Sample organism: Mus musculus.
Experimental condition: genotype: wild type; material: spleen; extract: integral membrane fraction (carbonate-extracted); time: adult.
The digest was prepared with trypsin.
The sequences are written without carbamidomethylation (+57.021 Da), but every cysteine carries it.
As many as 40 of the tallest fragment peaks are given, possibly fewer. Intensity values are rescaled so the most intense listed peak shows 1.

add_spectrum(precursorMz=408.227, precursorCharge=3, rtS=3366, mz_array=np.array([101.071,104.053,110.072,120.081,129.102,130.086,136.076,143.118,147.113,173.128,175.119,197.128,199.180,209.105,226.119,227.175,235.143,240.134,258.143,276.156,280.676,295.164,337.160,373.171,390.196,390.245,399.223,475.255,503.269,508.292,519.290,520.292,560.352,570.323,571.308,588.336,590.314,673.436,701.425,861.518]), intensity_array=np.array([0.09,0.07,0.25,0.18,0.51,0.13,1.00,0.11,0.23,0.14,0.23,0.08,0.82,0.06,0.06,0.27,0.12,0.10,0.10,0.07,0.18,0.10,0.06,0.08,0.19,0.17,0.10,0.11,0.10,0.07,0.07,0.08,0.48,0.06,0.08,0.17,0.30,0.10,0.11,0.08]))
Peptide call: VKELYSLNEK [90%]
Elemental formula: C55H91N13O18 | Theoretical neutral mass: 1221.6605 Da | Matched intensity: 36% | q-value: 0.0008 | Neutral mass: 1221.659 Da
Ions assigned: immonium Y 136.076 | y1-H2O 129.102 | y5 590.314 | y1 147.113 | y3 390.196 | y1-NH3 130.086 | y2-H2O 258.143 | y3-NH3 373.171 | y2 276.156